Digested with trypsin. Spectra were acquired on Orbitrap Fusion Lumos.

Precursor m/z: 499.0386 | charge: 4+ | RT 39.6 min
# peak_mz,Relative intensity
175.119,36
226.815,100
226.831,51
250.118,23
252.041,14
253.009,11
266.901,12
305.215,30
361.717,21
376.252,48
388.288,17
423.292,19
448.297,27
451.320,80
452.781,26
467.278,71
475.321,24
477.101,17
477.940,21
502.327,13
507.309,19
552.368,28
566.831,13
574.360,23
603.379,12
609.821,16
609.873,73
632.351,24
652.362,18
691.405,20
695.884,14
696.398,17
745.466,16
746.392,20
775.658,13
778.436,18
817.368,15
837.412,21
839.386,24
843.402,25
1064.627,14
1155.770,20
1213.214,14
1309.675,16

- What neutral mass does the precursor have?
  Neutral mass: 1992.125 Da; formula: (m/z − 1.00728) × 4.

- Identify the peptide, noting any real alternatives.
  [+304.2071]-AVQSGNVEPEK[+304.2071]AR
How sure: 99%

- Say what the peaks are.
  175.119 (y1), 452.781 (y5++), 566.831 (y7++), 652.362 (y9++), 695.884 (y10++), 376.252 (b1), 475.321 (b2), 603.379 (b3), 305.215 (whole tag)

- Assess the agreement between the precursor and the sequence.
  theoretical_mz=499.0385; error=+0.2 ppm.